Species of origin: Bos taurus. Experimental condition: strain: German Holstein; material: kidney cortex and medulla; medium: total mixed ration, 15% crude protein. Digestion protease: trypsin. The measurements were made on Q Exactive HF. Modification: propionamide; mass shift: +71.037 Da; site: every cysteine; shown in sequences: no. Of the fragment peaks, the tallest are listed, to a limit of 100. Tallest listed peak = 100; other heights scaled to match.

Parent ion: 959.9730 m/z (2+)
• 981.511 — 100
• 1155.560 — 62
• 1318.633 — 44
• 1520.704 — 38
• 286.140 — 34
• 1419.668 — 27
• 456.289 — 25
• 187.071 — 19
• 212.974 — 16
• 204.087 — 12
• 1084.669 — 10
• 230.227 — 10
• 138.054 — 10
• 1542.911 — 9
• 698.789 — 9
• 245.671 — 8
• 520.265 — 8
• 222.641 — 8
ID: GEVITTYCPANNEPIAR (0.99)
Elemental formula: C82H131N23O28S
Error: +3.1 ppm
Explained intensity: 78%
Bond coverage: 8 of 16
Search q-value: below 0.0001
Source protein: Alpha-aminoadipic semialdehyde dehydrogenase (ALDH7A1, Q2KJC9)
Residues: 63-79
Taxon: Bos taurus
Stretches of unproven order: G1-E2, P9-E13, P14-R17
Interpreted peaks: 187.071 [b2+], 286.140 [b3+], 456.289 [y4+], 981.511 [y9+], 1155.560 [y10+], 1318.633 [y11+], 1419.668 [y12+], 1520.704 [y13+]